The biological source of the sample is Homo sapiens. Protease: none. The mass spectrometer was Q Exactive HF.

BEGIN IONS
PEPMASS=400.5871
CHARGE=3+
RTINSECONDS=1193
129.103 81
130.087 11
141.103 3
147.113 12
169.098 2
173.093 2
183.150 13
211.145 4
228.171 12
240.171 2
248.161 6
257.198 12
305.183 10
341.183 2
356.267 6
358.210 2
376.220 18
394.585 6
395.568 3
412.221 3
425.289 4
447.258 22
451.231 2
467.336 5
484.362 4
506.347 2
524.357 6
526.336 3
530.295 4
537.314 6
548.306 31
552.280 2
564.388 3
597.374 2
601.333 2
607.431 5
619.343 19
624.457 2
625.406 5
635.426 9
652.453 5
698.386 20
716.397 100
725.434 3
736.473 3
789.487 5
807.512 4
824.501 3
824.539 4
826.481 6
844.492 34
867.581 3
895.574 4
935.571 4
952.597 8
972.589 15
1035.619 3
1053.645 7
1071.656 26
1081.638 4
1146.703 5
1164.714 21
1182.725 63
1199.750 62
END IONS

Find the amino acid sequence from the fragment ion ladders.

The precursor has m/z 400.5871 and charge 3+, which gives a neutral mass of 1198.739 Da.

y series, C-terminal residue first, counted from water plus a proton (19.018):
y1 147.113: +128.095 = K
y2 248.161: +101.048 = T
y3 305.183: +57.022 = G
y4 376.220: +71.037 = A
y5 447.258: +71.038 = A
y6 548.306: +101.048 = T
y7 619.343: +71.037 = A
y8 716.397: +97.054 = P
y9 844.492: +128.095 = K
y10 972.589: +128.097 = K
y11 1071.656: +99.067 = V
Taking the last y ion from MH+ leaves 128.09 = K

Here is the b series, read from the N-terminus and starting from a proton (1.007):
b2 228.171: +227.164 = perhaps K + V (order unknown)
b3 356.267: +128.096 = K
b4 484.362: +128.095 = K
b6 652.453: +168.091 = perhaps A + P (order unknown)
b8 824.539: +172.086 = perhaps A + T (order unknown)
b9 895.574: +71.035 = A
b10 952.597: +57.023 = G
b11 1053.645: +101.048 = T
Remainder from the last b ion to MH+ minus water: 128.09 = K

The matched peptide reads KVKKPATAAGTK and has a calculated mass of 1198.740 Da.

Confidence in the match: 99%
Peak labels:
y1-H2O	129.103
y1-NH3	130.087
int PA-CO	141.103
y1	147.113
int PA	169.098
int AT	173.093
b2-NH3	211.145
b2	228.171
y2	248.161
int KK	257.198
y3	305.183
int PATA	341.183
b3	356.267
y4-H2O	358.210
y4	376.220
prec-H2O(3+)	394.585
int PATAA	412.221
int KKPA	425.289
y5	447.258
b4-NH3	467.336
b4	484.362
y6-H2O	530.295
y6	548.306
b5-NH3	564.388
y7-H2O	601.333
y7	619.343
a6	624.457
b6-NH3	635.426
b6	652.453
y8-H2O	698.386
y8	716.397
b7-NH3	736.473
b8-NH3	807.512
b8	824.539
y9-H2O	826.481
y9	844.492
a9	867.581
b9	895.574
b10-NH3	935.571
b10	952.597
y10	972.589
b11	1053.645
y11	1071.656
prec	1199.750